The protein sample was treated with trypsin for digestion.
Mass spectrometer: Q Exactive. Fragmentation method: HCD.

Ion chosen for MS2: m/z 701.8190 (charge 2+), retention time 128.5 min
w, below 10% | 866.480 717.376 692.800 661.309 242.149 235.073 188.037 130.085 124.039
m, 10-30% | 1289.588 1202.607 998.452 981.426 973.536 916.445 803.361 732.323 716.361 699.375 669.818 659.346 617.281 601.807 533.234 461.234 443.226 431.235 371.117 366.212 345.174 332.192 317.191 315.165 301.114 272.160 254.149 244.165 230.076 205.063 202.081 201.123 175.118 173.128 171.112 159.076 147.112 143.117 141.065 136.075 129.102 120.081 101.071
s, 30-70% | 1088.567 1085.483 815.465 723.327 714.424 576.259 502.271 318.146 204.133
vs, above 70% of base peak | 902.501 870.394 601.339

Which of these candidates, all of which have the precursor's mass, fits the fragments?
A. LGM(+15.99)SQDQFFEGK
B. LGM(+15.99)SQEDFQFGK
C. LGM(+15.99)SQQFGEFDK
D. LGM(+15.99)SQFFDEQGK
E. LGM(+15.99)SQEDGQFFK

D: LGM(+15.99)SQFFDEQGK.

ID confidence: very high
Fragment annotation: y_7 = 870.39, y_6 = 723.33, y_9 = 1085.48, y_5 = 576.26, y_2 = 204.13, b_3 = 318.15, b_2 = 171.11, y_4 = 461.23, y_1-H2O = 129.10, y_8 = 998.45, y_3 = 332.19, immonium Q = 101.07, y_1 = 147.11, y_3-NH3 = 315.17, immonium F = 120.08, y_8-NH3 = 981.43, prec-CH4SO²⁺ = 669.82, a_2 = 143.12, b_5 = 533.23, b_3-CH4SO = 254.15, y_4-H2O = 443.23, y_1-NH3 = 130.09